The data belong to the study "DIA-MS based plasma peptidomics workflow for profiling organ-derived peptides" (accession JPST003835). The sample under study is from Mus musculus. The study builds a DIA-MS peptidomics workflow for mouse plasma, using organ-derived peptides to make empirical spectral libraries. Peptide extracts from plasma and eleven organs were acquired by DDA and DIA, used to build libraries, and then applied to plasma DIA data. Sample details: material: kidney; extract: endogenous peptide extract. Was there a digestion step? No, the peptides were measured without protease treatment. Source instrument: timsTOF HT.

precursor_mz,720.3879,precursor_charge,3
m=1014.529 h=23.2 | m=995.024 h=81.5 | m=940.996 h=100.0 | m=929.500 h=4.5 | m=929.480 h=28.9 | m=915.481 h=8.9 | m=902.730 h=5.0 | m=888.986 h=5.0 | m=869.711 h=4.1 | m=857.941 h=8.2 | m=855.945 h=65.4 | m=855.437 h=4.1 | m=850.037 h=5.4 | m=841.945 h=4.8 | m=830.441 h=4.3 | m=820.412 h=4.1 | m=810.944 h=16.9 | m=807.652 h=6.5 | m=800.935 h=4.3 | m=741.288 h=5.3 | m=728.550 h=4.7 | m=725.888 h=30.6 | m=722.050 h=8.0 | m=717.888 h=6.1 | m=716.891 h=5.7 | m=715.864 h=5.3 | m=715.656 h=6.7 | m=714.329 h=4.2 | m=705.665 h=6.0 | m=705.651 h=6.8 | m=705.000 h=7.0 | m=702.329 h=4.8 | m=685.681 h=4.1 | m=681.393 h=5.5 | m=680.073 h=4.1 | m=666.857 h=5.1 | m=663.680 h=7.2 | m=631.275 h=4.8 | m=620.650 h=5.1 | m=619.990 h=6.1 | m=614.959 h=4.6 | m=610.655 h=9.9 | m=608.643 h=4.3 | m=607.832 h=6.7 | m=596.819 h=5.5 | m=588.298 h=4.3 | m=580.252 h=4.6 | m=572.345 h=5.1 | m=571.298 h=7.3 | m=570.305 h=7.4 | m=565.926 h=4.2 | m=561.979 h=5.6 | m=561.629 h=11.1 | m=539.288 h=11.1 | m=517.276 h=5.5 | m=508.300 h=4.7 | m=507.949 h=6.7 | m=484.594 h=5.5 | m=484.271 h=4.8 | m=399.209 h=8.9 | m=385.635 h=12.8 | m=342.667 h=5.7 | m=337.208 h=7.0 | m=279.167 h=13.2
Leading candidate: AVPDSERVIPPRTTTPYFL - 90%
Calculated mass: 2158.1423 Da | Matched intensity: 38% | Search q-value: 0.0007 | Protein: Serine/threonine-protein phosphatase 6 catalytic subunit (Ppp6c, Q9CQR6) | Residues: 287-305 | Taxon: Mus musculus | Residues the ladder does not order: A1-V2, P3-D4, S5-I9, P10-T15, P16-Y17
Fragment annotation: 279.167 y2 | 484.271 b9 2+ | 539.288 y4 | 588.298 y10-NH3 2+ | 596.819 y10 2+ | 810.944 b15 2+ | 888.986 y15 2+ | 940.996 b17 2+ | 995.024 y17 2+ | 1014.529 b18 2+